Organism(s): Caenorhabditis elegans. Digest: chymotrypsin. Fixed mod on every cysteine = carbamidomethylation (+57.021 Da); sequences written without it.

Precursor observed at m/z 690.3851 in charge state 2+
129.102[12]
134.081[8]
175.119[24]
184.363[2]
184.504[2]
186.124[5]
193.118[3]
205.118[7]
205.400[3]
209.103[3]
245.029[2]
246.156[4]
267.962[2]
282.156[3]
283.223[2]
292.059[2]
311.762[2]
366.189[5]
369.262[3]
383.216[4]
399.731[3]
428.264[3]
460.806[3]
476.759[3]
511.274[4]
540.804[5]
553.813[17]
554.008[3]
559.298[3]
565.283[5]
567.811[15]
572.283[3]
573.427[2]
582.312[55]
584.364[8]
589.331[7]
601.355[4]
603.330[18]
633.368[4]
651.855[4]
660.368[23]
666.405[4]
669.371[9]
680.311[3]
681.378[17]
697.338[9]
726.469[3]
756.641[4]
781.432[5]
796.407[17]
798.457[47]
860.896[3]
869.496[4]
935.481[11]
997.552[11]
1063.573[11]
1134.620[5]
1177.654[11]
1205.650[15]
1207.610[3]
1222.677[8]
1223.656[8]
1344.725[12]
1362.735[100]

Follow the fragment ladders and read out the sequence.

The precursor m/z of 690.3851 at charge 2+ translates to a neutral mass of 1378.756 Da.

The y-ion series, read from the C-terminus, with a start of 19.018 (water plus a proton):
y1 175.119: +156.101 = R
y2 246.156: +71.037 = A
y3 383.216: +137.060 = H
y4 511.274: +128.058 = Q
y5 582.312: +71.038 = A
y6 697.338: +115.026 = D
y7 796.407: +99.069 = V
Subtract the last y ion from the whole peptide (MH+): 583.36 = a gap, not read here

b ions: N-terminus first, starting mass one proton (1.007):
b? 428.264: +427.257 = a gap, not read here
b? 584.364: +156.100 = R
b? 798.457: +214.093 = a gap that fits D + V (order open)
b? 869.496: +71.039 = A
b? 997.552: +128.056 = Q
b? 1134.620: +137.068 = H
b? 1205.650: +71.030 = A
(MH+ - H2O) less the final b ion: 156.10 = R

Together the steps give (427.257 Da)RVDAQHAR, with each open stretch written as its mass.

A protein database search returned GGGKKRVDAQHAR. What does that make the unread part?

Gap 427.257 -> GGGKK (427.254)
Peptide mass: 1378.754 Da (calculated).

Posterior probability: 99%
Assigned peaks: 582.312 y5, 798.457 b8, 175.119 y1, 603.330 b12 2+, 796.407 y7, 681.378 p-H2O 2+, 1205.650 b12, 567.811 b11 2+, 997.552 b10, 935.481 y8-NH3, 1177.654 a12, 1063.573 y9-NH3, 697.338 y6, 584.364 b6, 781.432 b8-NH3, 186.124 int GK, 1134.620 b11, 565.283 y5-NH3, 366.189 y3-NH3, 540.804 y9 2+, 246.156 y2, 383.216 y3, 869.496 b9, 511.274 y4, 633.368 y11 2+, 666.405 b7-NH3, 428.264 b5, 209.103 int HA, 680.311 y6-NH3, 476.759 y8 2+, 559.298 b11-NH3 2+, 282.156 b4-H2O, 399.731 b8 2+